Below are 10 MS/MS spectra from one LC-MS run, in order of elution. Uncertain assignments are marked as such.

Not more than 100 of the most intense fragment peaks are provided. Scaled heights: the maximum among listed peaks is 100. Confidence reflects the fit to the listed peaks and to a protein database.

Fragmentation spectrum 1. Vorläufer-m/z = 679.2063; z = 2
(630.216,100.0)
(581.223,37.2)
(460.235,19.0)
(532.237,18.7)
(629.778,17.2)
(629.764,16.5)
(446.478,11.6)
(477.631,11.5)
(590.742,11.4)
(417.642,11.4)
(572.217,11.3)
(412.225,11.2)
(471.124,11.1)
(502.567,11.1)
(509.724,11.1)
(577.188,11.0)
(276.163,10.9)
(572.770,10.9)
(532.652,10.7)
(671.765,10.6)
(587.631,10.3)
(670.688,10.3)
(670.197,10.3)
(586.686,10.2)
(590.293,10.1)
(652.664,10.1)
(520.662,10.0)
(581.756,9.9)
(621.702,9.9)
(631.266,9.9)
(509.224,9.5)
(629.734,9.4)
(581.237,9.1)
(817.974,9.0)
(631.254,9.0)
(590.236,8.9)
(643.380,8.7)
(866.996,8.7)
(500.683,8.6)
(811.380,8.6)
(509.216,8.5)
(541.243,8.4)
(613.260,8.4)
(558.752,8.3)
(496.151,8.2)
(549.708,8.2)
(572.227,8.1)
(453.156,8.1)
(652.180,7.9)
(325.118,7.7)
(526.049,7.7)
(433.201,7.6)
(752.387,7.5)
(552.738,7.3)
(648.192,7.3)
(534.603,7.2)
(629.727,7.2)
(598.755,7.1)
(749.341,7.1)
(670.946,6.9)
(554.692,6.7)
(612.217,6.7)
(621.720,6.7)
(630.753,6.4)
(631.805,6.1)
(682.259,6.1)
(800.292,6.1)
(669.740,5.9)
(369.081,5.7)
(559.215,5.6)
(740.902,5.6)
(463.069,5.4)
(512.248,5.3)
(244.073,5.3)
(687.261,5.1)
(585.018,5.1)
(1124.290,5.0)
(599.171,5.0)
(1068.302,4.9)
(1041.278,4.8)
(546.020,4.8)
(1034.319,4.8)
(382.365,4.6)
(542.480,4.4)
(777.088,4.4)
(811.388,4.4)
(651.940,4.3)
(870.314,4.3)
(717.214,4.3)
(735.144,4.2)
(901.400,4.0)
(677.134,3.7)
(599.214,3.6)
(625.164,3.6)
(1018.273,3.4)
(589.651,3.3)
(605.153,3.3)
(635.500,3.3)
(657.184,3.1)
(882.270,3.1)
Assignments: none
Proposed sequence: no confident match
Precursor neutral mass: 1356.398 Da

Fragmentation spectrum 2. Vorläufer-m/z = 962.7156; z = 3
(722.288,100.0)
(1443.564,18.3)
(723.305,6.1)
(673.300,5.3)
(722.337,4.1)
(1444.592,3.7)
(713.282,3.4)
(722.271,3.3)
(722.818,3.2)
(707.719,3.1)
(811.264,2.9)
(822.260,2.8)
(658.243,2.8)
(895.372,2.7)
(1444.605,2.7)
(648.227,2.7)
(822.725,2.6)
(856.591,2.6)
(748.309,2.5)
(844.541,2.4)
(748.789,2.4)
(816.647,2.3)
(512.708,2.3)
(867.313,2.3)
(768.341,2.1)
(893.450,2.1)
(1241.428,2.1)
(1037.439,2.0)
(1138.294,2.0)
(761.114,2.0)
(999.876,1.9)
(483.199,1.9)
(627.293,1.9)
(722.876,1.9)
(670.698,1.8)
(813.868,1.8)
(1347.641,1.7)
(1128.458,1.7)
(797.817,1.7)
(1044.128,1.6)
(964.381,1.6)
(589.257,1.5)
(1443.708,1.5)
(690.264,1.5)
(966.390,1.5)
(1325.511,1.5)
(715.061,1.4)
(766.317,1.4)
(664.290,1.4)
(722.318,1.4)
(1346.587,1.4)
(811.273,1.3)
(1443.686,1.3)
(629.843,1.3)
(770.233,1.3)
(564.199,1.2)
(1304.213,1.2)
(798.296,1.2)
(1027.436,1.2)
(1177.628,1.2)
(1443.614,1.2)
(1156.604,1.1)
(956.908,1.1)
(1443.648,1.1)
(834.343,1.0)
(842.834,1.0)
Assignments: none
Proposed sequence: no reliable match
Precursor neutral mass: 2885.125 Da

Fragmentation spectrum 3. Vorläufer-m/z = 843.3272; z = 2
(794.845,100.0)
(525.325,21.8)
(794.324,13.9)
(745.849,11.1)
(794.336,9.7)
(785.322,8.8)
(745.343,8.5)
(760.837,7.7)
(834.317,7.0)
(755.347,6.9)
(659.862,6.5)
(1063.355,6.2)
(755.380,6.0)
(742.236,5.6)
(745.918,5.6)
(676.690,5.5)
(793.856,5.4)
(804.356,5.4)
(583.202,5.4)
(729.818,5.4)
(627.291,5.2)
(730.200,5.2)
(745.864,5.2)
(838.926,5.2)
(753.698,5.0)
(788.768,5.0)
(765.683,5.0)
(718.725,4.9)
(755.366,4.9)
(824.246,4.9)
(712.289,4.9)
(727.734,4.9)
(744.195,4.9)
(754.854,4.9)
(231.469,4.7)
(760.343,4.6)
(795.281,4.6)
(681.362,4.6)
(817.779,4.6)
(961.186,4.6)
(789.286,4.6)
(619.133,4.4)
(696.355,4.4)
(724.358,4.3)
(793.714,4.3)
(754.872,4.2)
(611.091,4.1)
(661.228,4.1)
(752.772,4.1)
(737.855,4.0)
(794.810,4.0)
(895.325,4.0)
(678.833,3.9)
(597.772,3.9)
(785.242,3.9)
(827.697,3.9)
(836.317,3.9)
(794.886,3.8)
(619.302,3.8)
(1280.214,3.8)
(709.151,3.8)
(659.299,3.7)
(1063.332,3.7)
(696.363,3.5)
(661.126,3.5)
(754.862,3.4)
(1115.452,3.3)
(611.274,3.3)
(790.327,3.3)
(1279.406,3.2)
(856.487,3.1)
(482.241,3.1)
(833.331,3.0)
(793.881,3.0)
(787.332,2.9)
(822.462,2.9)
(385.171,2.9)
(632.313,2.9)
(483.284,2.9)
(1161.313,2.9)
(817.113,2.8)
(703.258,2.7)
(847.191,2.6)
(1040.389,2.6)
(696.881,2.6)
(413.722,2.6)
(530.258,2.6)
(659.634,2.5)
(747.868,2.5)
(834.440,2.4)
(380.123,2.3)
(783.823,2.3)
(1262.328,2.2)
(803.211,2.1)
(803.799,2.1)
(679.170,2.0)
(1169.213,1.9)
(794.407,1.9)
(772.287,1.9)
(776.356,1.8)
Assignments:
| m/z | ion |
|---|---|
| 794.336 | precursor-H3PO4++ |
| 834.317 | precursor-H2O++ |
| 583.202 | b6 |
| 760.343 | y5 |
| 659.299 | y4 |
Proposed sequence: MAAAT(+79.97)GDMPTY(+79.97)QIR
ID confidence: very low, 30%
Other candidates: something else [moderate, 70%]
Precursor neutral mass: 1684.640 Da

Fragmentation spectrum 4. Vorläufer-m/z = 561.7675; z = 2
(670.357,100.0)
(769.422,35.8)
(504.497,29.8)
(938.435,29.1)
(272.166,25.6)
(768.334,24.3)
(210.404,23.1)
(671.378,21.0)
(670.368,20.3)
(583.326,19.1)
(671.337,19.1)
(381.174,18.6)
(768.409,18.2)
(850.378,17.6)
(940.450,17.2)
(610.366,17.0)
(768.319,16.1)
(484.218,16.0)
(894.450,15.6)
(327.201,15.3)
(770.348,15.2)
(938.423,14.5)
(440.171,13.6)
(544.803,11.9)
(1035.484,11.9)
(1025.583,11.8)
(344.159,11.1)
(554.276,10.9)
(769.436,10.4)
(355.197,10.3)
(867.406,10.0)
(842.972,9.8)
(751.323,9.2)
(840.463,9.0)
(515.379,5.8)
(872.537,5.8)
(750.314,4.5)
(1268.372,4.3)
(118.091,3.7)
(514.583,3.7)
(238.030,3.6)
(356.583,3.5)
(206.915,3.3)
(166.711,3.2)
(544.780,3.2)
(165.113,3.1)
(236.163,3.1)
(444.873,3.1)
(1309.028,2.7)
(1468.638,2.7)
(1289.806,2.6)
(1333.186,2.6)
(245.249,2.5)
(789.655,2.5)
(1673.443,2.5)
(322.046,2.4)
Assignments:
| m/z | ion |
|---|---|
| 670.368 | y5 |
| 769.436 | y6 |
| 355.197 | b4-H3PO4 |
Proposed sequence: S(+79.97)VSVHETRK
ID confidence: very low, 25%
Other candidates: something else [moderate, 75%]
Precursor neutral mass: 1121.520 Da

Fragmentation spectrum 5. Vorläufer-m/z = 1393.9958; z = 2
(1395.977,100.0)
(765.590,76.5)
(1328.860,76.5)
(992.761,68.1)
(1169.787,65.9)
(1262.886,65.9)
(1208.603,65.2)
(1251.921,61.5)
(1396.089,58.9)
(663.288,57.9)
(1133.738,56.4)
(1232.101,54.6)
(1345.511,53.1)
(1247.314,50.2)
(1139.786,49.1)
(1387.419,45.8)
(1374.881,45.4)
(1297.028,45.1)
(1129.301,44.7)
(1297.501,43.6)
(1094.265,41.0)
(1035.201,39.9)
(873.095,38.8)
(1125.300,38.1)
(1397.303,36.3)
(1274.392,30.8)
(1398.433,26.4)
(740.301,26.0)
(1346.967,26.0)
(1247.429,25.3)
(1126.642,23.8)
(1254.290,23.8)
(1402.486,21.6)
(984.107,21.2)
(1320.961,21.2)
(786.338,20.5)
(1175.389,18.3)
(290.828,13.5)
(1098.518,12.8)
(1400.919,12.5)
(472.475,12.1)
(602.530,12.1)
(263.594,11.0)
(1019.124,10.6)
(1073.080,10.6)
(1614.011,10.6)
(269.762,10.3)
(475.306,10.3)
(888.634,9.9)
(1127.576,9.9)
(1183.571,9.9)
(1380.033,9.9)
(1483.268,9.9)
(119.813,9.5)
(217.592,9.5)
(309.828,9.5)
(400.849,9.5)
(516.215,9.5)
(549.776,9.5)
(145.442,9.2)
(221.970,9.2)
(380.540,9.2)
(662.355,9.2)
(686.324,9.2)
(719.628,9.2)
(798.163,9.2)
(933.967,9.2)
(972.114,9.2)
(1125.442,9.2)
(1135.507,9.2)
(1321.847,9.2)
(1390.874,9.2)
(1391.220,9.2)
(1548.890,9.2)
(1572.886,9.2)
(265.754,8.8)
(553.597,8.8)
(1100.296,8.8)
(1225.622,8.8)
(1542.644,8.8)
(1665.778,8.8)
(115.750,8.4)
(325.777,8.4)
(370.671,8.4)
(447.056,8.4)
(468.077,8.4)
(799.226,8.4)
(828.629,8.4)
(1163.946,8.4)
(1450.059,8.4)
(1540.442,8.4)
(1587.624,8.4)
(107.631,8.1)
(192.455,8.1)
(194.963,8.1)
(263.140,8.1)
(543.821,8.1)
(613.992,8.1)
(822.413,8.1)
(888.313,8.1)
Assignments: none
Proposed sequence: none found
Precursor neutral mass: 2785.977 Da

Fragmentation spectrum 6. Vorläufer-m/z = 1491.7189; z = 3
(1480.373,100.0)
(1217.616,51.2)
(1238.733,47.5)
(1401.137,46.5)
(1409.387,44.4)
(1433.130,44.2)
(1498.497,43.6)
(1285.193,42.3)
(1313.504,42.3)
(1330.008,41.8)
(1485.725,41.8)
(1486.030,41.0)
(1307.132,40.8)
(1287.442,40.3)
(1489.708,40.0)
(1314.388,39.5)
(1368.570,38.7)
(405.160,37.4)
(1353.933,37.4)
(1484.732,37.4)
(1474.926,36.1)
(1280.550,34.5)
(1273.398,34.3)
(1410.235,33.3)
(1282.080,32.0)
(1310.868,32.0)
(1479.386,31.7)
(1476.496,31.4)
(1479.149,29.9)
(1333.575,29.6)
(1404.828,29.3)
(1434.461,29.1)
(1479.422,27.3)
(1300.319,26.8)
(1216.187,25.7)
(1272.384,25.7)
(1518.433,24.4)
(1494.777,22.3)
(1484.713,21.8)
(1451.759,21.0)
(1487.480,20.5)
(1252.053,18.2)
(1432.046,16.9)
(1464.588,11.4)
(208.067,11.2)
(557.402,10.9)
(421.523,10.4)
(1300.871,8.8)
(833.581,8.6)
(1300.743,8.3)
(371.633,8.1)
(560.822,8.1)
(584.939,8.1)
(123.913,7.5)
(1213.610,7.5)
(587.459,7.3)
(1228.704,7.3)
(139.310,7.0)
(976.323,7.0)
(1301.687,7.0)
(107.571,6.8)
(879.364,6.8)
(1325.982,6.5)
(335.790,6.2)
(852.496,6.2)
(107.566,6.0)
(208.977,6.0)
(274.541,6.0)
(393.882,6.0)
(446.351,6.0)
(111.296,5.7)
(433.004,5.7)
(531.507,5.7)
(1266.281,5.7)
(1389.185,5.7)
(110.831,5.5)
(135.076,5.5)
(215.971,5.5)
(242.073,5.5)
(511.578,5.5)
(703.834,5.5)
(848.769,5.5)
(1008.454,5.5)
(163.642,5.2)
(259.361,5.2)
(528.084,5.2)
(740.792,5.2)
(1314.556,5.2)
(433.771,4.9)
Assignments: none
Proposed sequence: no confident match
Precursor neutral mass: 4472.135 Da

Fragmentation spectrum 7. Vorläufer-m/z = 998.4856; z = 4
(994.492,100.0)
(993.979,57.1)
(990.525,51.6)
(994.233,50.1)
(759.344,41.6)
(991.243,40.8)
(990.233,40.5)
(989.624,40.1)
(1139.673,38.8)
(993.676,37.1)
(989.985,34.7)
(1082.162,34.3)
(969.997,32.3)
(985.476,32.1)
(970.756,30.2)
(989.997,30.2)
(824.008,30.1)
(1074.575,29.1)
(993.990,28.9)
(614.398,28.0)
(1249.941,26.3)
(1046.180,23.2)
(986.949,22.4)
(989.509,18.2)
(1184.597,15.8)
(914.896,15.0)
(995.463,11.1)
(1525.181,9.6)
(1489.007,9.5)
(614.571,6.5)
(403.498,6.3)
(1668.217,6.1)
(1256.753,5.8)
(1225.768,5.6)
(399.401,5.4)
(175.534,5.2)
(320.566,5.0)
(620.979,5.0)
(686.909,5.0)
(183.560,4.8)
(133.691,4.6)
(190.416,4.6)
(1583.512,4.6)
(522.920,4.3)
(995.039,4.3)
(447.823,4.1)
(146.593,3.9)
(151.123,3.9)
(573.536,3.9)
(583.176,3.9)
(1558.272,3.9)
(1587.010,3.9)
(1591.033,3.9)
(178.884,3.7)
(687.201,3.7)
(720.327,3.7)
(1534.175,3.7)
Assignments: none
Proposed sequence: no reliable match
Precursor neutral mass: 3989.913 Da

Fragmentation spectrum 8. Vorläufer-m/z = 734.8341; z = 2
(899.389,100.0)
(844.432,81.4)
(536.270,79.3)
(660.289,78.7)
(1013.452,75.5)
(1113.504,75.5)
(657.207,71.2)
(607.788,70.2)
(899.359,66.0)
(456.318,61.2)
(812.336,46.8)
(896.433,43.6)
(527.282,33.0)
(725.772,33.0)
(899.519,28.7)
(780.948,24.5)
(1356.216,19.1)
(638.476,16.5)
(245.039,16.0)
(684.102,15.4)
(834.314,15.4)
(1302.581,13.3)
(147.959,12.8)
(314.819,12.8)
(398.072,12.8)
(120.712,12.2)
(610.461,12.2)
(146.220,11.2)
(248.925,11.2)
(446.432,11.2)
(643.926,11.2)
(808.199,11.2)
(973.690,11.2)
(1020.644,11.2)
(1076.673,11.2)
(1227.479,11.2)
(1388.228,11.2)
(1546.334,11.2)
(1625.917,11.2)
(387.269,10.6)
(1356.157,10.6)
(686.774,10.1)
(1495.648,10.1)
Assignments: none
Proposed sequence: not identified
Precursor neutral mass: 1467.654 Da

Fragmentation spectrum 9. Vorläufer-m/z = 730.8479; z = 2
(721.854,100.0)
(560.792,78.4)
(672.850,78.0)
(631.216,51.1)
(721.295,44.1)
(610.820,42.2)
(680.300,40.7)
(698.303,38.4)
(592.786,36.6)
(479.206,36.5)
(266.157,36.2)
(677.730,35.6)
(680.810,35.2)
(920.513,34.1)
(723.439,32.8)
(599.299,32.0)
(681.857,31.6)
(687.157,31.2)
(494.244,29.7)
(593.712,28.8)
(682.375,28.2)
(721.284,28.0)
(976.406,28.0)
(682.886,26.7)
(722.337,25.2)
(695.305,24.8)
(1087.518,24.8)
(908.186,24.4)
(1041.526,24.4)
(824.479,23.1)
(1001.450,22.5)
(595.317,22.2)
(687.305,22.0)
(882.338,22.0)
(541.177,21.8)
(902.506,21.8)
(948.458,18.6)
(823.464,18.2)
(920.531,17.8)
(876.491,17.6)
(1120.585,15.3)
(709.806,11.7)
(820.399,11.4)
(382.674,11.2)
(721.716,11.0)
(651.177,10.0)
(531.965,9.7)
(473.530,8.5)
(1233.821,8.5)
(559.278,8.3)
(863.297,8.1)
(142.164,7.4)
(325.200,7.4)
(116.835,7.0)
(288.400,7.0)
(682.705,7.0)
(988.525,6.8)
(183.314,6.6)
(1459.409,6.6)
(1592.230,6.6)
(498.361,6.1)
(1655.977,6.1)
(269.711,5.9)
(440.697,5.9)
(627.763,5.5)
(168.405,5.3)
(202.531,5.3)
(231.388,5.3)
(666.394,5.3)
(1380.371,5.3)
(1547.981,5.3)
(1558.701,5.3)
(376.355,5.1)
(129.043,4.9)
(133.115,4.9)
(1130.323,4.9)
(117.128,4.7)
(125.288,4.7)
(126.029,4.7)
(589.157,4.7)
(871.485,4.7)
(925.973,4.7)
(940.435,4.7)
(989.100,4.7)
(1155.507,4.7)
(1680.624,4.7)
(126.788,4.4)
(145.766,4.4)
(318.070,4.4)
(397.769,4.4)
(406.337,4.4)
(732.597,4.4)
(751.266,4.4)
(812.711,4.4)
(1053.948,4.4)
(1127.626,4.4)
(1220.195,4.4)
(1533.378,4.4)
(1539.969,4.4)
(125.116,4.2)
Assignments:
| m/z | ion |
|---|---|
| 721.854 | precursor-H2O++ |
| 560.792 | y10-H3PO4++ |
| 920.513 | y8 |
| 681.857 | precursor-H3PO4++ |
| 722.337 | precursor-NH3++ |
| 1087.518 | y9 |
| 541.177 | b4 |
| 902.506 | y8-H2O |
| 823.464 | y7 |
| 1120.585 | y10-H3PO4 |
Proposed sequence: EIMS(+79.97)PTPVELHK
ID confidence: low, 45%
Other candidates: something else [low, 55%]
Precursor neutral mass: 1459.681 Da

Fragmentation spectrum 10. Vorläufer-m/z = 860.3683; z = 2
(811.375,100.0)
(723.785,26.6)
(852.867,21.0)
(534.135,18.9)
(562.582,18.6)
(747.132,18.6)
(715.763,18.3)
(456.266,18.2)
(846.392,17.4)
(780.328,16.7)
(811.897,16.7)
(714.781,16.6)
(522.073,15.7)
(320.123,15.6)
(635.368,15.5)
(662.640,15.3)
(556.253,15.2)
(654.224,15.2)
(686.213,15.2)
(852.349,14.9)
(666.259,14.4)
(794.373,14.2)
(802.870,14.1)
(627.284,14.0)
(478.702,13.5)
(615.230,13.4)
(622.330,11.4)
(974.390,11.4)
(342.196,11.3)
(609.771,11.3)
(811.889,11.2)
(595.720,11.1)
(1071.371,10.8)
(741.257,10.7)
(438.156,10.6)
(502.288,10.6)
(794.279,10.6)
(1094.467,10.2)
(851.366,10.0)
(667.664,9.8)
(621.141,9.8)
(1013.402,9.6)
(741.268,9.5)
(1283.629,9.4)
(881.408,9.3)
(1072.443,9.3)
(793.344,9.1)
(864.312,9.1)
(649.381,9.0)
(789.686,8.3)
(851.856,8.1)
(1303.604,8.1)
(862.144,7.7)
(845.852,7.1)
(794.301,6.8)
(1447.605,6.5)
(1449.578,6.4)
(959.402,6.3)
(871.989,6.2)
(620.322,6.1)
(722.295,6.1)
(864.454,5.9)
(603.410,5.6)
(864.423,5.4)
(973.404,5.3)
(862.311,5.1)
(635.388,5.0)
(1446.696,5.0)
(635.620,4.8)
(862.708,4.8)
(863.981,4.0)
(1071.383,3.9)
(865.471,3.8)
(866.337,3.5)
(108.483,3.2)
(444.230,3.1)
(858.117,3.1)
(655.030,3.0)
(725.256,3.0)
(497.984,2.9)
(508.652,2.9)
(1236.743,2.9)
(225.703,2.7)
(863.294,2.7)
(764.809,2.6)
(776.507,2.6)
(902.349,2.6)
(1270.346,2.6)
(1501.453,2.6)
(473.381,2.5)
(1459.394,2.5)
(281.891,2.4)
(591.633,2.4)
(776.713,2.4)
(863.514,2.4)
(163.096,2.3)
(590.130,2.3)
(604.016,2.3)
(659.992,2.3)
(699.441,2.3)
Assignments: none
Proposed sequence: unidentified
Precursor neutral mass: 1718.722 Da

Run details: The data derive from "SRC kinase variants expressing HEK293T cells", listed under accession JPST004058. Taxon: Homo sapiens. The sample: strain: HEK293T; material: cell lysate; extract: TiO2 phosphopeptide enrichment. Protease used: trypsin.